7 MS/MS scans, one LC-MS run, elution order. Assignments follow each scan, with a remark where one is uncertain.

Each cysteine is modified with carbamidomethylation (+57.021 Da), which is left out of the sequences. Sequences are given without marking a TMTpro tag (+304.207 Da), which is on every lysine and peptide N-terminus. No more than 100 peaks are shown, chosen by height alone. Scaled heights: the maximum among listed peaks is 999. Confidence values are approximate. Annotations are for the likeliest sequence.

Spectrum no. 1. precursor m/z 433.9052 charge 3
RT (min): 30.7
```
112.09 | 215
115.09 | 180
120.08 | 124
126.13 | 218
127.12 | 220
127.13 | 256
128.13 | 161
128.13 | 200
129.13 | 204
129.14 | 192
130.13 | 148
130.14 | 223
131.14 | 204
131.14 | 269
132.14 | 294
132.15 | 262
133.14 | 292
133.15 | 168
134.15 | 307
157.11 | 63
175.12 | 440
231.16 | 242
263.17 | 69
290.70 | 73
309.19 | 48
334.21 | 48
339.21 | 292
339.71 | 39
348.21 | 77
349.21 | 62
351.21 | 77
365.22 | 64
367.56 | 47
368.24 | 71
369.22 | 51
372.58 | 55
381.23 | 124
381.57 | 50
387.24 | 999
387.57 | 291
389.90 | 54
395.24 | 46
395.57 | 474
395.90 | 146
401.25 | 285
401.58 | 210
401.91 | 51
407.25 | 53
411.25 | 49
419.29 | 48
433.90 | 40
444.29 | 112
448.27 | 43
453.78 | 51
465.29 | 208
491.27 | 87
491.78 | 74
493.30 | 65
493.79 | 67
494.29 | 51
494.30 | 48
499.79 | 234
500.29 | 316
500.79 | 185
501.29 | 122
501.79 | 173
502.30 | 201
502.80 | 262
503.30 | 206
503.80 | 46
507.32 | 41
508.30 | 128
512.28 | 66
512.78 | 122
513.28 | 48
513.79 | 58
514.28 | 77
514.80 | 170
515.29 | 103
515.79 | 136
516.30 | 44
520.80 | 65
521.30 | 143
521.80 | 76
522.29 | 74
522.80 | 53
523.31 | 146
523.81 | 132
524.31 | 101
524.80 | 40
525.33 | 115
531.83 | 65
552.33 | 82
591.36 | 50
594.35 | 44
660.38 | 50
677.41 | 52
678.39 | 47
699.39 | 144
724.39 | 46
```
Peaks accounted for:
  175.12 y1 +R
  525.33 y4 +PPR
  263.17 y4²⁺
  231.16 b1²⁺ +R
  157.11 y1-H2O
  411.25 y3-NH3
  508.30 y4-NH3
  594.35 y5-H3PO4
  591.36 b2-NH3
  677.41 b3-H3PO4
  339.21 b3-H3PO4²⁺
  401.25 prec-H3PO4³⁺
  433.90 prec³⁺
  351.21 int PPR
  112.09 imm. R-NH3
  120.08 imm. F
  126.13 reporter ion
  127.12 reporter ion
  127.13 reporter ion
  128.13 reporter ion
  128.13 reporter ion
  129.13 reporter ion
  129.14 reporter ion
  130.13 reporter ion
  130.14 reporter ion
  131.14 reporter ion
  131.14 reporter ion
  132.14 reporter ion
  132.15 reporter ion
  133.14 reporter ion
  133.15 reporter ion
  134.15 reporter ion
  339.71 b3-H3PO4²⁺+i
  401.58 prec-H3PO4³⁺+i
  401.91 prec-H3PO4³⁺+2i
Candidate: RFS(ph)PPRR (confidence 0.80)

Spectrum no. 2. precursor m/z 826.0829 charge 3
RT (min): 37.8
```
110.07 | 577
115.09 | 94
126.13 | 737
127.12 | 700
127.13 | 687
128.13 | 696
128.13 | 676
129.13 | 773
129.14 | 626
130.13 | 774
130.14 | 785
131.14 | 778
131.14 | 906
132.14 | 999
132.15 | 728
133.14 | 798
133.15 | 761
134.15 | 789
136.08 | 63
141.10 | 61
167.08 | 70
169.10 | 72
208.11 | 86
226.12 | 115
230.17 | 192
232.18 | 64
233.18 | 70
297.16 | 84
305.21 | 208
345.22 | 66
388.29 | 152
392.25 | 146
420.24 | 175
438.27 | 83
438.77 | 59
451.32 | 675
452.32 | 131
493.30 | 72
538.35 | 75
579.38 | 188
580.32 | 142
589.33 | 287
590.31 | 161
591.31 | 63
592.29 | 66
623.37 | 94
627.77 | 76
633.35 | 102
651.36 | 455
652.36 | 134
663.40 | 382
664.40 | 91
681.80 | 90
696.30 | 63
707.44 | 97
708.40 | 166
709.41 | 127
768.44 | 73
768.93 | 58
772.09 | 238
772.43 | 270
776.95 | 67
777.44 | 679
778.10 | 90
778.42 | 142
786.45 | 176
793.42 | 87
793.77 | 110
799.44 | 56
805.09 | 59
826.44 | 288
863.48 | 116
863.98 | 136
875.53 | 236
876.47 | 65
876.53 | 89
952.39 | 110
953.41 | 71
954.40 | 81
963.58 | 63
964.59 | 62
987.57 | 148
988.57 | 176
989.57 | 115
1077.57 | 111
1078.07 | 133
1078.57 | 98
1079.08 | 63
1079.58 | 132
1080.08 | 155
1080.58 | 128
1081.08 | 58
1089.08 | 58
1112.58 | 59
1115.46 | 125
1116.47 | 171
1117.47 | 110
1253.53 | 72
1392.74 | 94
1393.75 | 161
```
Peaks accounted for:
  451.32 y1 +K
  663.40 y3 +PD
  392.25 b1 +S
  589.33 b3-H3PO4
  793.42 prec-H3PO4³⁺
  305.21 cleaved tag
  126.13 reporter ion
  127.12 reporter ion
  127.13 reporter ion
  128.13 reporter ion
  128.13 reporter ion
  129.13 reporter ion
  129.14 reporter ion
  130.13 reporter ion
  130.14 reporter ion
  131.14 reporter ion
  131.14 reporter ion
  132.14 reporter ion
  132.15 reporter ion
  133.14 reporter ion
  133.15 reporter ion
  134.15 reporter ion
  452.32 y1+i
  664.40 y3+i
Candidate: SQS(ph)PLRGM(ox)PETTQPDK (confidence 0.70)

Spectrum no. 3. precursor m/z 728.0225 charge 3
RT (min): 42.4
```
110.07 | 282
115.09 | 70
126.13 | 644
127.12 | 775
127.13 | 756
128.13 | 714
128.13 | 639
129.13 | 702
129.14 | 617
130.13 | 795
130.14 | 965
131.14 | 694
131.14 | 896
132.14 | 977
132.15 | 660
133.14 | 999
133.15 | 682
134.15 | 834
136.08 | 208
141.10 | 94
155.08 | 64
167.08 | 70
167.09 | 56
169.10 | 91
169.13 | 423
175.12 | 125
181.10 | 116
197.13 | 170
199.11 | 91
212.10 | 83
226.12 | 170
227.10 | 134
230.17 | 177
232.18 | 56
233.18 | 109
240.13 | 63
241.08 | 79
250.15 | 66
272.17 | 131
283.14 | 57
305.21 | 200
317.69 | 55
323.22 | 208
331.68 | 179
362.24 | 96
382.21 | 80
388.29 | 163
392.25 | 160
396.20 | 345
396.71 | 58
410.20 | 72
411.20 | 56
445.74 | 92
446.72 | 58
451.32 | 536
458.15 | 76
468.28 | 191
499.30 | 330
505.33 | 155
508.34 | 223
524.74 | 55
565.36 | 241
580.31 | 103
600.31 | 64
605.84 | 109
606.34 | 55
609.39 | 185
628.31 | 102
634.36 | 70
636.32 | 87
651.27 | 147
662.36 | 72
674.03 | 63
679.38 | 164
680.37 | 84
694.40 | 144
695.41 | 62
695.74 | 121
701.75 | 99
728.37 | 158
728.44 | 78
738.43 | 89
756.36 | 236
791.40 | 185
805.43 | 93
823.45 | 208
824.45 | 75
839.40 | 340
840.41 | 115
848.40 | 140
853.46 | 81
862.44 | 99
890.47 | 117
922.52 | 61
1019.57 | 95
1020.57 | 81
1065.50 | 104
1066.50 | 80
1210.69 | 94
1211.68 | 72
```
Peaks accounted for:
  451.32 y1 +K
  565.36 y2 +N
  694.40 y3 +E
  823.45 y4 +E
  922.52 y5 +V
  1019.57 y6 +P
  468.28 b1 +Y
  628.31 b2 +C
  756.36 b3 +Q
  805.43 y4-H2O
  839.40 b4-H3PO4
  1065.50 b6-H3PO4
  600.31 a2
  136.08 imm. Y
  305.21 cleaved tag
  126.13 reporter ion
  127.12 reporter ion
  127.13 reporter ion
  128.13 reporter ion
  128.13 reporter ion
  129.13 reporter ion
  129.14 reporter ion
  130.13 reporter ion
  130.14 reporter ion
  131.14 reporter ion
  131.14 reporter ion
  132.14 reporter ion
  132.15 reporter ion
  133.14 reporter ion
  133.15 reporter ion
  134.15 reporter ion
  695.41 y3+i
  824.45 y4+i
  840.41 b4-H3PO4+i
  1020.57 y6+i
  1066.50 b6-H3PO4+i
Candidate: YCQT(ph)PEPVEENK (confidence 0.90)
Share of listed intensity explained: 67%
Backbone bonds with an ion: 9 of 11

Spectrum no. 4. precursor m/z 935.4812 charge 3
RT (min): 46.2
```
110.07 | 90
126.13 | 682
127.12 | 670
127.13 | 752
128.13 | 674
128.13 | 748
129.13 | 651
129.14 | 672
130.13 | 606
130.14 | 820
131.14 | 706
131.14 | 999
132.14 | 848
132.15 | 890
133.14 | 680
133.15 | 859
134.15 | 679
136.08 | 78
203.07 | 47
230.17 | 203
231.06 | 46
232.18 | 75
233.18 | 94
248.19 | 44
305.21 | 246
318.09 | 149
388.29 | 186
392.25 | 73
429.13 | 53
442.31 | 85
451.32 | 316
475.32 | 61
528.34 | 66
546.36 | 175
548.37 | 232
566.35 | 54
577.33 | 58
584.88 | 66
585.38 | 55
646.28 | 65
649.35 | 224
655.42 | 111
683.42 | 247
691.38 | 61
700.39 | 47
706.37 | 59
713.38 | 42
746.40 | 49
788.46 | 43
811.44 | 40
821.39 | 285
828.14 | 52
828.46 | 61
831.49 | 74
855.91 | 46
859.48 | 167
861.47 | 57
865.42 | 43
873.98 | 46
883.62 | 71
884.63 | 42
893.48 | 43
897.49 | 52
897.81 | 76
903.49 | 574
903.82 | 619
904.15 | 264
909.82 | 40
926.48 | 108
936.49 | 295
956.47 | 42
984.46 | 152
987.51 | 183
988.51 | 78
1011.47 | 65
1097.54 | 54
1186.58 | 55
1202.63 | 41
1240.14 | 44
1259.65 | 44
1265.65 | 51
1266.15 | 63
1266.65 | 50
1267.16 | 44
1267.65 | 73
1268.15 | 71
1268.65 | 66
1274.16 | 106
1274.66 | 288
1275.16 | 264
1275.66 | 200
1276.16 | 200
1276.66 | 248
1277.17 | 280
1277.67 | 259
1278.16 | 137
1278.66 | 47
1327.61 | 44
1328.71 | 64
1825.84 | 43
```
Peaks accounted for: none
Candidate: unassigned

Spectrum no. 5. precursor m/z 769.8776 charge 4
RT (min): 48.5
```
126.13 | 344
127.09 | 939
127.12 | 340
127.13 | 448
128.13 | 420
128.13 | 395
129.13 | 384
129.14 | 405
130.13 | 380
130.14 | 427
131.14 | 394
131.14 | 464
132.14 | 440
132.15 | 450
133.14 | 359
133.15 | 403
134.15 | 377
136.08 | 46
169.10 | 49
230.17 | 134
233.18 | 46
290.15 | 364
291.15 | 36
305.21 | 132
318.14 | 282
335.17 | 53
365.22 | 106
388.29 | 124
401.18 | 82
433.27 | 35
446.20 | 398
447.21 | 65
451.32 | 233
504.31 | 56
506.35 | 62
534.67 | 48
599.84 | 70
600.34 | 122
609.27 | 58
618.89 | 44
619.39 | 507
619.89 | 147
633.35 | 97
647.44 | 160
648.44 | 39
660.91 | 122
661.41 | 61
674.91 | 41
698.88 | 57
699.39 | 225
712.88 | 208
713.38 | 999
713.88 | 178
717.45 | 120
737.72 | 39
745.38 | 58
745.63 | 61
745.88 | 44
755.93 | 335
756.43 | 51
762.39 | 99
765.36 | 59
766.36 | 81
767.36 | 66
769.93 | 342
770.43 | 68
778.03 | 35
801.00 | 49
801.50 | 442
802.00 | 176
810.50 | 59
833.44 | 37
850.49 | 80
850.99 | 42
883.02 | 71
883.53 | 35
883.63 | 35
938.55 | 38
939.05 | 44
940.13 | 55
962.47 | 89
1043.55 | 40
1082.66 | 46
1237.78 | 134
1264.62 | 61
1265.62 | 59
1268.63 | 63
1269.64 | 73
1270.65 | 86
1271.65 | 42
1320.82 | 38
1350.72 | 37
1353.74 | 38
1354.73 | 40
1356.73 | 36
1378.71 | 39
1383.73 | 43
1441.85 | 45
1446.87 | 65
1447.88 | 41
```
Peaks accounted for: none
Candidate: none found

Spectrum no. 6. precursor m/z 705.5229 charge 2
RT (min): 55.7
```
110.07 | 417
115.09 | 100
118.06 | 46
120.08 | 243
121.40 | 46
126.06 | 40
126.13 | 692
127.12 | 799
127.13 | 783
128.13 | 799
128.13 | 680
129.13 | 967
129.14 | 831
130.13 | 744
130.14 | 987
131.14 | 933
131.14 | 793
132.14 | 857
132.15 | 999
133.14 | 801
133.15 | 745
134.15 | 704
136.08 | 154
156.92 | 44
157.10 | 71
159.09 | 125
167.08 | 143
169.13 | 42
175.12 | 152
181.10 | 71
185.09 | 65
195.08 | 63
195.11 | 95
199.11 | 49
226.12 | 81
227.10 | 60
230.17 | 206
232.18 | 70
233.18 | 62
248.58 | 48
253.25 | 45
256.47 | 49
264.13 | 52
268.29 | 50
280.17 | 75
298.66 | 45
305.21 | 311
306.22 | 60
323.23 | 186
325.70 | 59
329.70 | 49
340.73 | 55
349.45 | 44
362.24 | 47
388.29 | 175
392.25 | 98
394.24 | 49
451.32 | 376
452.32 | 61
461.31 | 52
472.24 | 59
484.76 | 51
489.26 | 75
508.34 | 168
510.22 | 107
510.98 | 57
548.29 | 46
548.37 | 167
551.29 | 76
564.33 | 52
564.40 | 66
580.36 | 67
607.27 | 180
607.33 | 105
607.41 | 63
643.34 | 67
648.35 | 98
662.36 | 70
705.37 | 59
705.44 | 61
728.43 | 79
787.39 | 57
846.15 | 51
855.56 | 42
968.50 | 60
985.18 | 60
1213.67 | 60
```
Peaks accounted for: none
Candidate: unidentified

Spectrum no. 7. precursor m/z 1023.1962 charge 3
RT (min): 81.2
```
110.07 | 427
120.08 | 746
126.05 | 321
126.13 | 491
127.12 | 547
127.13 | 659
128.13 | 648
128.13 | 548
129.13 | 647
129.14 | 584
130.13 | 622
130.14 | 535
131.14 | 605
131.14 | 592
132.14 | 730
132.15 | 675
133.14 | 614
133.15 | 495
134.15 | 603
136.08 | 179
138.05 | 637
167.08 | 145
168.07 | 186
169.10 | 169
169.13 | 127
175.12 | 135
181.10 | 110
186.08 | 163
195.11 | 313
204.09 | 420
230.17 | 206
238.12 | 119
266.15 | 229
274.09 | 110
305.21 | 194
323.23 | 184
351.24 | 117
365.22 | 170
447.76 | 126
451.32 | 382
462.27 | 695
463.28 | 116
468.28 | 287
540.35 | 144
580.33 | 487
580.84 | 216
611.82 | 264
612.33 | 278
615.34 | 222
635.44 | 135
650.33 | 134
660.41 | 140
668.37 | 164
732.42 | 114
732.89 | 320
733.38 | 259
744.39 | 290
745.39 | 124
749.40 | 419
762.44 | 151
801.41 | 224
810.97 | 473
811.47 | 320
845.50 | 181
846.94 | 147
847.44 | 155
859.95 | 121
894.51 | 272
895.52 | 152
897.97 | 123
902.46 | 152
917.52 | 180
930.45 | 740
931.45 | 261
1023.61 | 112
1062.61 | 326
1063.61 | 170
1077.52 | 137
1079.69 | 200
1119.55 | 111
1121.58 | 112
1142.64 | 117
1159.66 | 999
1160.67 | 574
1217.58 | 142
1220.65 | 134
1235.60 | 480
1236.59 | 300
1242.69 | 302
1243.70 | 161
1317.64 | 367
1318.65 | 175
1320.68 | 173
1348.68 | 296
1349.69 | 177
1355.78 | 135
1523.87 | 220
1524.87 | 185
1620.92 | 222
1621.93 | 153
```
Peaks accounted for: none
Candidate: no peptide assigned

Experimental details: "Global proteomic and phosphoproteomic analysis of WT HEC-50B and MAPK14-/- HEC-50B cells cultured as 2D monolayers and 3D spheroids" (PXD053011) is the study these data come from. The origin of the sample is Homo sapiens. Experimental condition: strain: HEC-50B; material: cells; time: 12 days culture; extract: phosphopeptides (Fe-NTA enrichment); mixed conditions: wild type and MAPK14 knockout, 2D monolayer and 3D spheroid; fraction: 1. Protein cleavage by trypsin. Which instrument and fragmentation? Orbitrap Exploris 480 and HCD.